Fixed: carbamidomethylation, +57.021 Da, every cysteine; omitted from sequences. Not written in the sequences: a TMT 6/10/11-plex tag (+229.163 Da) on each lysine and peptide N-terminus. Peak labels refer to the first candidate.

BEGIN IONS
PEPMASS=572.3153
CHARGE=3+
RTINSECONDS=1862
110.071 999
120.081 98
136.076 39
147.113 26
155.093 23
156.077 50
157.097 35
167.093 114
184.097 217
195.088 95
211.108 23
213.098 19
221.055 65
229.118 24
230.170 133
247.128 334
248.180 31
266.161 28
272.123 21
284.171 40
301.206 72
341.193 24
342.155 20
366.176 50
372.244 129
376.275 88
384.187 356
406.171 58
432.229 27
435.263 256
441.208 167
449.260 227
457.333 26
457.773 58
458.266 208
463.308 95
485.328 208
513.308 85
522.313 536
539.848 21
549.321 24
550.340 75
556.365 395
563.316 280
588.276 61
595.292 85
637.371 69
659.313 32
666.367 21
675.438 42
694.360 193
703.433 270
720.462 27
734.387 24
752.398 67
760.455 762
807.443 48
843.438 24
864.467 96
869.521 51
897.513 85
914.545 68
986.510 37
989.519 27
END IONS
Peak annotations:
376.275,y1
463.308,y2
550.340,y3
637.371,y4
752.398,y5
432.229,b2
595.292,b3
694.360,b4
807.443,b5
864.467,b6
734.387,y5-18
666.367,a4
136.076,immonium Y
230.170,tag ion
Proposed peptide: SDYVIGVDSSSK
Confidence: fairly high
Lower-ranked matches: none
Mods: only the fixed ones | Explained intensity: 13% | Bond coverage: 10 of 11 | Protein's organism: Oceanidesulfovibrio marinus | Observed mass: 1713.924 Da | Order not shown by the fragments: S1-D2

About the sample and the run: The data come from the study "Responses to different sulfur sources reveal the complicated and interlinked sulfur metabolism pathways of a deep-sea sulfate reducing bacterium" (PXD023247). The analysed material came from Oceanidesulfovibrio marinus. Sample conditions: run type: fraction series; strain: CS1; material: cells. The digesting enzyme was trypsin. Tandem mass spectra were obtained on Q Exactive Plus by means of HCD fragmentation.